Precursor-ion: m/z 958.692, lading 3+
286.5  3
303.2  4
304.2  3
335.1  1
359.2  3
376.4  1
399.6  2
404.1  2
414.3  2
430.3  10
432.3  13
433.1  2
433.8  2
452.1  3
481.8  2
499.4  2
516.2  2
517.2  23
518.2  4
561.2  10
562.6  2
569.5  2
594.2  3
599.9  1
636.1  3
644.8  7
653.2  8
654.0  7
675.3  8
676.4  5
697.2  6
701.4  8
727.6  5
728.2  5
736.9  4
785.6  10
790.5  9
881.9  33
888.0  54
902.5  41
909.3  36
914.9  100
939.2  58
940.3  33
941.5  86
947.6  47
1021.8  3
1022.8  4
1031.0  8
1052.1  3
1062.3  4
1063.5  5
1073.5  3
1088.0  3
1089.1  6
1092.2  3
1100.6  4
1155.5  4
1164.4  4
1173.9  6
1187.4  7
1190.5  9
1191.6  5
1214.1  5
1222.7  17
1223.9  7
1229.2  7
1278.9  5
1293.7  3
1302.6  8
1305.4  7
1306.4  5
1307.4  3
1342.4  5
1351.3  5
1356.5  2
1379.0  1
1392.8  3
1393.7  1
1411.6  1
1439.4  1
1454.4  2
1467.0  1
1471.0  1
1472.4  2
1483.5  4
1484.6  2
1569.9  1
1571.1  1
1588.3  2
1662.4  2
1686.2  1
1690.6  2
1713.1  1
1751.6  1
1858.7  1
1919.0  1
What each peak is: y2 at 303.2 | b1 at 359.2 | b2 at 430.3 | y3 at 432.3 | y3 isotope at 433.1 | b3 at 517.2 | b3 isotope at 518.2 | y4 at 561.2 | y5 at 675.3 | b5 at 701.4 | y12 2+ at 785.6 | b7 at 902.5 | y7-NH3 at 939.2 | y7-NH3 isotope at 940.3 | b8 at 1062.3 | b17 2+ at 1100.6 | y20-H3PO4 2+ at 1173.9 | b9 at 1190.5 | b9 isotope at 1191.6 | y20 2+ at 1222.7 | b10 at 1305.4 | b10 isotope at 1306.4
Proposed peptides: {"[TMT6plex]-EASPSNSC[Carbamidomethyl]QDS[Phospho]TDTES[Phospho]NNEEQR": "40%", "[TMT6plex]-EASPSNSC[Carbamidomethyl]QDST[Phospho]DTES[Phospho]NNEEQR": "25%", "[TMT6plex]-EASPSNSC[Carbamidomethyl]QDSTDT[Phospho]ES[Phospho]NNEEQR": "15%", "[TMT6plex]-EASPSNSC[Carbamidomethyl]QDS[Phospho]TDT[Phospho]ESNNEEQR": "10%"}
Neutral mass: 2873.054 Da

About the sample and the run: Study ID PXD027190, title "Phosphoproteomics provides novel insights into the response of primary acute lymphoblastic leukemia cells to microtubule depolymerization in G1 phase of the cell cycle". Organism(s): Homo sapiens. Sample conditions: strain: ALL-5 primary acute lymphoblastic leukemia cells; material: cells (G1 phase, elutriated); health: acute lymphoblastic leukemia; medium: Iscove's Modified Dulbecco's Medium with supplements; extract: phosphopeptide enriched (TiO2 and Fe-NTA). Proteins were digested with trypsin. Instrument | Orbitrap Fusion Lumos. The fragment scans are low resolution (about ±0.5 m/z).